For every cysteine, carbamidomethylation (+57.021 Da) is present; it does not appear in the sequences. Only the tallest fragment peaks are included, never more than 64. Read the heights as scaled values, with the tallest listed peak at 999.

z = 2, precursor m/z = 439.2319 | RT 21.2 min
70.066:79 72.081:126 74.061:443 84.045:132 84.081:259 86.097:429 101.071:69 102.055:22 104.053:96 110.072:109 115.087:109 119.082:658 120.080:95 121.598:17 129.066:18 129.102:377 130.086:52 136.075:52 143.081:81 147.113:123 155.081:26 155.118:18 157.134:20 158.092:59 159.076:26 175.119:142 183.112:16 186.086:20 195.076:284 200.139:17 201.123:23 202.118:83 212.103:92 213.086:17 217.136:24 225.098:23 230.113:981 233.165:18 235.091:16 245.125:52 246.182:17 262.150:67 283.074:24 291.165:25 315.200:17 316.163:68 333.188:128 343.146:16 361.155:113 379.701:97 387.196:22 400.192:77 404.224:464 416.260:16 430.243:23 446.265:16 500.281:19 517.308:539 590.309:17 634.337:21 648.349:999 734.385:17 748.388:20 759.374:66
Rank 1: TQMLAASR, almost certain, 99%
Modifications: none
Mass error: +0.6 ppm
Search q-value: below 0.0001
Precursor neutral mass: 876.449 Da
Matched peaks: 175.119 = y1; 262.150 = y2; 333.188 = y3; 404.224 = y4; 517.308 = y5; 648.349 = y6; 230.113 = b2; 361.155 = b3; 158.092 = y1-NH3; 245.125 = y2-NH3; 316.163 = y3-NH3; 387.196 = y4-NH3; 500.281 = y5-NH3; 759.374 = y7-NH3; 379.701 = y7-H2O²⁺; 212.103 = b2-H2O; 213.086 = b2-NH3; 343.146 = b3-H2O; 74.061 = a1; 202.118 = a2; 115.087 = internal AA-CO; 143.081 = internal AA; 159.076 = internal AS; 84.045 = Imm-Q-NH3; 86.097 = Imm-L/I; 101.071 = Imm-Q; 104.053 = Imm-M

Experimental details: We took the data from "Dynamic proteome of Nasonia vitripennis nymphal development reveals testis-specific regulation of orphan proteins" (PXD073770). The material is from Nasonia vitripennis. Protease used: trypsin. Run on Q Exactive HF.